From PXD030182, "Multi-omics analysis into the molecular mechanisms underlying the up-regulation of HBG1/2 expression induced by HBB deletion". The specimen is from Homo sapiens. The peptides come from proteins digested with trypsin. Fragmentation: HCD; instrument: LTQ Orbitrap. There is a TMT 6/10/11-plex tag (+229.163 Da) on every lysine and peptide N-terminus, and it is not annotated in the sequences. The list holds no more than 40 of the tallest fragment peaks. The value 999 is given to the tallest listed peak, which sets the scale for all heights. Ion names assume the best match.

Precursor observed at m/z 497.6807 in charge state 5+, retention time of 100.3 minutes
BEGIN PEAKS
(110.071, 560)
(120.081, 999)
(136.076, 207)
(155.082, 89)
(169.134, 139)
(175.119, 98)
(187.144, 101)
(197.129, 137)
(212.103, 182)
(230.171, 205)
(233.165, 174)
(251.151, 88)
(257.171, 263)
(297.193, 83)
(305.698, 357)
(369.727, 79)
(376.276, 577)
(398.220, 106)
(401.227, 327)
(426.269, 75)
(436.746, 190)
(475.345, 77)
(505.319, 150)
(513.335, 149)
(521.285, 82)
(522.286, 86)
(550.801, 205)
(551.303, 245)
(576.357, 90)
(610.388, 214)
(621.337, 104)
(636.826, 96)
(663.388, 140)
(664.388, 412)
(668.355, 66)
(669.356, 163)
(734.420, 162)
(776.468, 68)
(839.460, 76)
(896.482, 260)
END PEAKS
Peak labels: 376.276 y1 +K, 513.335 y2 +H, 257.171 y2++, 610.388 y3 +P, 305.698 y3++, 369.727 y5++ +GA, 426.269 y6++ +L, 551.303 b3 +GTY, 664.388 b4 +I, 401.227 b5++ +H, 436.746 b6++ +A, 550.801 b8++ +LD, 636.826 b10++ +N(deam)G, 251.151 IH internal, 110.071 Imm-H, 120.081 Imm-F, 136.076 Imm-Y, 230.171 whole tag
Rank 1: GTYIHALDN(deam)GLFTLGAPHK - 95%
Modified residues: deamidation on N9
Formula: C109[13C]8H180N26[15N]2O31
Theoretical neutral mass: 2483.3578 Da
Explained intensity: 67%
Cleavages seen: 11 of 18
Protein: Protein FRG1 (FRG1, Q14331)
Organism: Homo sapiens
Order taken from the database: G1-Y3, L7-D8, N9-G10, L11-T13, G15-A16